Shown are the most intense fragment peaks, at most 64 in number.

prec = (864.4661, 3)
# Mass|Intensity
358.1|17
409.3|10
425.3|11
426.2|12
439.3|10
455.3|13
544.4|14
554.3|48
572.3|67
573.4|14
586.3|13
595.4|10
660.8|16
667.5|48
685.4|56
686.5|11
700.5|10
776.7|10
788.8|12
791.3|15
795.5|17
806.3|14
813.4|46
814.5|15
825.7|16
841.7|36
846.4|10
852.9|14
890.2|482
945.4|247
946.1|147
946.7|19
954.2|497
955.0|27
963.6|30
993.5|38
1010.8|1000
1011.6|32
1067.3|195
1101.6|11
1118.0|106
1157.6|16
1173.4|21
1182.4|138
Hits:
1. VEETLIQPTFIYGHPTEISPLAK[Label:13C(6)15N(2)] (99%)
Mods: a heavy SILAC label on K23; Formula: C114[13C]6H187N25[15N]2O36; Calculated mass: 2590.3774 Da; Error: -0.4 ppm; Backbone bonds with an ion: 8 of 22; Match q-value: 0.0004; Neutral mass: 2590.376 Da
Fragment matches: {"554.3": "b5-H2O", "572.3": "b5", "573.4": "b5 isotope", "667.5": "b6-H2O", "685.4": "b6", "686.5": "b6 isotope", "813.4": "b7", "814.5": "b7 isotope", "841.7": "y15^2+", "890.2": "y16^2+", "954.2": "y17^2+", "963.6": "y9", "993.5": "b9-H2O", "1010.8": "y18^2+", "1067.3": "y19^2+", "1118.0": "y20^2+ or b20-H2O^2+", "1157.6": "y11", "1182.4": "y21^2+"}

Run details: Organism: Staphylococcus aureus subsp. aureus str. Newman. Experimental condition: strain: Newman; material: cells; medium: chemically defined medium without methionine; treatment: methionine addition after methionine deprivation; dose: 10 mM methionine. Proteins were subjected to digestion with trypsin. Fragment masses are of low resolution, good to about 0.5 m/z.